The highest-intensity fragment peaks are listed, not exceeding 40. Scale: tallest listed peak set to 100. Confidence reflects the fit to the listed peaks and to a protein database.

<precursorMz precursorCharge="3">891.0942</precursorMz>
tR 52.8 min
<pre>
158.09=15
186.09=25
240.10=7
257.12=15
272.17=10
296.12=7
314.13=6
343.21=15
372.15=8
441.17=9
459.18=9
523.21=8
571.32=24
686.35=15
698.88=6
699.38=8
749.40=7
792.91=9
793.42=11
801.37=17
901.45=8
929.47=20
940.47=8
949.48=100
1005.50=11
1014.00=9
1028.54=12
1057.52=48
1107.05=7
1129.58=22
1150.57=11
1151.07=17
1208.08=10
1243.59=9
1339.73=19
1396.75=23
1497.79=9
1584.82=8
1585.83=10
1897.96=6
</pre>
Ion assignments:
272.17	y2
343.21	y3
571.32	y5
686.35	y6
801.37	y7
929.47	y8
1028.54	y9
1129.58	y10
1339.73	y12
1396.75	y13
698.88	y13(2+)
1497.79	y14
749.40	y14(2+)
1584.82	y15
792.91	y15(2+)
1897.96	y18
949.48	y18(2+)
1014.00	y19(2+)
1057.52	y20(2+)
1107.05	y21(2+)
1150.57	y22(2+)
1208.08	y23(2+)
186.09	b2
257.12	b3
372.15	b4
459.18	b5
940.47	y18-H2O(2+)
240.10	b3-NH3
441.17	b5-H2O
158.09	a2
296.12	int. SEP-H2O
314.13	int. SEP
699.38	y13(2+) 13C
793.42	y15(2+) 13C
1151.07	y22(2+) 13C
1585.83	y15 13C
Suggested sequence: NAADSVSEPSESTGPITVKDDVEAPR
Estimated confidence: 99%
Alternative assignments: n/a
PTMs: none | Precursor mass error: -0.5 ppm | Share of listed intensity explained: 94% | Bond coverage: 19 of 25 | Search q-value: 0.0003 | From protein: Titin (Ttn, A2ASS6) | Organism: Mus musculus | Measured neutral mass: 2670.261 Da | Order not shown by the fragments: N1-A2, P9-E11, P15-I16, V22-E23, P25-R26

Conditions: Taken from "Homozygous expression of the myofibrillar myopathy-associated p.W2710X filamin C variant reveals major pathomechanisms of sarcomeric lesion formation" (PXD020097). Species: Mus musculus. Sample conditions: material: soleus muscle fiber sarcoplasm, laser-microdissected; extract: tryptic digest. Proteolysis: trypsin. Instrument: Q Exactive.